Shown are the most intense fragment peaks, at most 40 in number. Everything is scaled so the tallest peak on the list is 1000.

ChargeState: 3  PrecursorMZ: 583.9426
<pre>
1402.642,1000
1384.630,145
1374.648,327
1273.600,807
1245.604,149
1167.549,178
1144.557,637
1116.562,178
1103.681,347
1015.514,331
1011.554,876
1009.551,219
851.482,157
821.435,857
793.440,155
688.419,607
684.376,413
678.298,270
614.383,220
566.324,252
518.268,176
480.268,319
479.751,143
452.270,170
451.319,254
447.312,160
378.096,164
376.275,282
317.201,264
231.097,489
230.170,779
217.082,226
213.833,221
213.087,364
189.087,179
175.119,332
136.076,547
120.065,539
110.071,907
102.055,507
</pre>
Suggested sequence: (+229.16)-PEEVHHGEEEVET 99%
Modified residues: a TMT 6/10/11-plex tag on the N-terminus
Intensity explained: 55%
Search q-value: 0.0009
Termini: one end was not made by the enzyme
Residues the ladder does not order: P1-V4, V11-E12
Marked peaks: {"102.055": "y1-H2O", "110.071": "imm(H)", "120.065": "y1", "230.170": "whole tag", "231.097": "y2-H2O", "479.751": "b6(2+)", "684.376": "b4", "793.440": "a5", "821.435": "b5", "1015.514": "b7", "1116.562": "a8", "1144.557": "b8", "1245.604": "a9", "1273.600": "b9", "1374.648": "a10", "1384.630": "b10-H2O", "1402.642": "b10"}

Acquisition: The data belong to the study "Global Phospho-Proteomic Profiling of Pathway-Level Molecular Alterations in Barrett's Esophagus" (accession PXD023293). organism=Homo sapiens. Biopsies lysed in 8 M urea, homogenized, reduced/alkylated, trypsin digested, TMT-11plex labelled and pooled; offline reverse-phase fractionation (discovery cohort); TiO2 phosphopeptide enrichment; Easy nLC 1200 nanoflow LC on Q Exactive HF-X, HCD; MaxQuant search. Recorded for this sample: material: esophageal biopsy; multiplexed: Barrett's esophagus, paired adjacent normal and non-Barrett's control biopsies. For digestion, trypsin was used. Tandem mass spectra were obtained on Q Exactive HF-X. Note that fragments of known charge are reported as if singly charged.